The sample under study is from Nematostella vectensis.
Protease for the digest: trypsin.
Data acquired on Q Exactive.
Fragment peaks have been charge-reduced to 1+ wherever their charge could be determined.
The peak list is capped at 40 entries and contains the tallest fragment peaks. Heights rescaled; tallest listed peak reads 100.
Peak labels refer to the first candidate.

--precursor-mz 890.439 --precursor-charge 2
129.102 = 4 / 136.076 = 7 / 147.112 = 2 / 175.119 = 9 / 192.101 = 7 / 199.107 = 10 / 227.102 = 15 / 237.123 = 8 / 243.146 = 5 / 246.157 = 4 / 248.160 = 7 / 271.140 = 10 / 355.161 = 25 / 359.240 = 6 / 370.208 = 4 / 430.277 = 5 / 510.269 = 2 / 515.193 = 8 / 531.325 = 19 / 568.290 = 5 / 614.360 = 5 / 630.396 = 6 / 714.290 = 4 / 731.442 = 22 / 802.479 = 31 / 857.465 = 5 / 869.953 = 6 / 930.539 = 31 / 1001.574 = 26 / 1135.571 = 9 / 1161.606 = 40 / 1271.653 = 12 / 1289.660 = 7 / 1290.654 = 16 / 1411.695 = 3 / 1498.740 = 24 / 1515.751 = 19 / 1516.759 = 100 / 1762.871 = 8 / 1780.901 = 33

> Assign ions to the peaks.
175.12 = y(1) +R | 246.16 = y(2) +A | 359.24 = y(3) +L | 430.28 = y(4) +A | 531.33 = y(5) +T | 630.40 = y(6) +V | 731.44 = y(7) +T | 802.48 = y(8) +A | 930.54 = y(9) +Q | 1001.57 = y(10) +A | 1161.61 = y(11) +C[+57.0215] | 1289.66 = y(12) +Q | 1515.75 = y(14) +PE | 1271.65 = y(12)-H2O | 1498.74 = y(14)-NH3 | 237.12 = a(2) | 199.11 = TP internal | 227.10 = PE internal | 271.14 = AQA internal | 355.16 = PEQ internal | 515.19 = PEQC[+57.0215] internal | 714.29 = PEQC[+57.0215]AQ internal | 136.08 = imm(Y)

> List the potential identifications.
YTPEQC[+57.0215]AQATVTALAR
Posterior probability: 99%

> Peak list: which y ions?
y1, y2, y3, y4, y5, y6, y7, y8, y9, y10, y11, y12 and y14.

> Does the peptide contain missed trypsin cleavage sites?
Zero.

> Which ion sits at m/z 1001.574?
That peak, m/z 1001.574, is y(10): the last 10 residues (AQATVTALAR), charge 1+.

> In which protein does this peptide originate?
Fructose-bisphosphate aldolase (NEMVEDRAFT_v1g244812, A7SF13), residues 242 to 257.